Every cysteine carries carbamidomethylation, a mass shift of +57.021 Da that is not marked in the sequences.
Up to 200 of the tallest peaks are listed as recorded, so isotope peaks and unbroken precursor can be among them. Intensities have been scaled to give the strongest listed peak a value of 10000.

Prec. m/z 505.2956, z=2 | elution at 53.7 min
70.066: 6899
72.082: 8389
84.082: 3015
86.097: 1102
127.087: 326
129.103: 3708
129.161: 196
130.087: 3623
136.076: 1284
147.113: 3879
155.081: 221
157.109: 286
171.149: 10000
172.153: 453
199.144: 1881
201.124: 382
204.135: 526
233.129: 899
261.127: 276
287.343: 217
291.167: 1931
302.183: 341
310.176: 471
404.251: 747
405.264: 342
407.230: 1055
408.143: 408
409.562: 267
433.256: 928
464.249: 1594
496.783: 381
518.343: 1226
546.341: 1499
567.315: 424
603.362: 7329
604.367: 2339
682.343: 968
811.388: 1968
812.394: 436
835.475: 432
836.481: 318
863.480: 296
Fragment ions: 70.066 imm(P), 84.082 imm(K-17), 86.097 imm(L/I), 127.087 int(GP-28), 129.103 y1-18, 130.087 y1-17, 136.076 imm(Y), 147.113 y1, 155.081 int(GP), 302.183 b5^2, 310.176 y2, 405.264 a3, 407.230 y3, 433.256 b3, 464.249 y4, 496.783 precursor-17^2, 518.343 a4, 546.341 b4, 603.362 b5, 604.367 b5 iso1, 863.480 b7
Proposed peptide: RYLIGPYK
Match confidence: 0.99
Next best: n/a
Chemical formula: C49H76N12O11 | Intensity explained: 57% | Bonds covered: 5 of 7 | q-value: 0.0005 | Order not shown by the fragments: R1-L3
Another precursor seems to contribute: VVEDYLSGK, charge 2, m/z 505.26; its peaks: 199.144 b2, 204.135 y2, 291.167 y3, 404.251 y4, 567.315 y5, 682.343 y6, 811.388 y7

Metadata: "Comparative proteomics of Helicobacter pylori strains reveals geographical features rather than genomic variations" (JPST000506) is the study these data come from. The sample was digested using trypsin.